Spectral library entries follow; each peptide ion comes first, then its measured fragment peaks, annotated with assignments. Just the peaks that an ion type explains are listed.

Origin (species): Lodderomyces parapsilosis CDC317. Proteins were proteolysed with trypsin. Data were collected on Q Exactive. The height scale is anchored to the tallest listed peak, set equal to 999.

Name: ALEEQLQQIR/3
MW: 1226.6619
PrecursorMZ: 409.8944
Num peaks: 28
157.133 879 a2
158.092 95 y1-NH3
175.119 425 y1
185.128 382 b2
215.139 98 int. LE-CO
225.123 80 int. LE-H2O
231.097 88 int. EE-CO
240.098 169 int. EQ-H2O
241.082 421 int. EE-H2O
242.150 116 int. QL
243.134 138 int. LE
257.124 84 int. QQ
258.108 273 int. EQ
259.092 113 int. EE
288.203 363 y2
314.171 174 b3
369.140 343 int. EEQ-H2O
387.149 119 int. EEQ
398.250 109 y3-H2O
399.234 145 y3-NH3
416.261 913 y3
443.211 140 b4
526.311 78 y4-H2O
527.293 604 y4-NH3
544.319 999 y4
571.272 160 b5
657.404 345 y5
785.461 133 y6
Reliability: almost certain